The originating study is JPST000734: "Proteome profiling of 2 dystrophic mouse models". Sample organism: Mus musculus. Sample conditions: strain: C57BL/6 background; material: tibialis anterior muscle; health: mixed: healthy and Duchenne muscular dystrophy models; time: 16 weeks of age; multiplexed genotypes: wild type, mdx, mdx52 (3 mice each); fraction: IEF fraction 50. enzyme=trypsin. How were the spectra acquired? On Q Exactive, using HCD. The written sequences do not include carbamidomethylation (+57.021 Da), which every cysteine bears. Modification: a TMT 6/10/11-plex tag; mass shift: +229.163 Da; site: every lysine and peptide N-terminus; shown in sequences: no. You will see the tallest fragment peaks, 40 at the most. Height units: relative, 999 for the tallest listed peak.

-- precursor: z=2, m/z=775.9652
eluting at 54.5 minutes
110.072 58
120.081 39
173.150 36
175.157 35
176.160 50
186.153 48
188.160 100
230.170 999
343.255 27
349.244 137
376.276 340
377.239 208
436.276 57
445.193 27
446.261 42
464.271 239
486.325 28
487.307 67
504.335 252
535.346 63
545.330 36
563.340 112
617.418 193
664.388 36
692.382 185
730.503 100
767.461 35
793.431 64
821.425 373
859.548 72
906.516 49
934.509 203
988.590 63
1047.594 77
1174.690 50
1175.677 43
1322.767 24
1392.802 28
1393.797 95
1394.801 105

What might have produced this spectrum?
FSVEEIIQK
Confidence in the match: 99%

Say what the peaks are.
120.081 = Imm-F; 230.170 = tag ion; 349.244 = a1; 376.276 = y1; 377.239 = b1; 436.276 = a2; 445.193 = internal SVEE; 446.261 = b2-H2O; 464.271 = b2; 486.325 = y2-H2O; 487.307 = y2-NH3; 504.335 = y2; 535.346 = a3; 545.330 = b3-H2O; 563.340 = b3; 617.418 = y3; 664.388 = a4; 692.382 = b4; 730.503 = y4; 793.431 = a5; 821.425 = b5; 859.548 = y5; 906.516 = a6; 934.509 = b6; 988.590 = y6; 1047.594 = b7; 1174.690 = y8

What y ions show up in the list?
y1, y2, y3, y4, y5, y6 and y8.

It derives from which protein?
Latexin (Lxn, P70202), residues 56 to 64.

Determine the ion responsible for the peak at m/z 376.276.
m/z 376.276 is y1: the last residue (K), charge 1+.

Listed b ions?
b1, b2, b3, b4, b5, b6 and b7.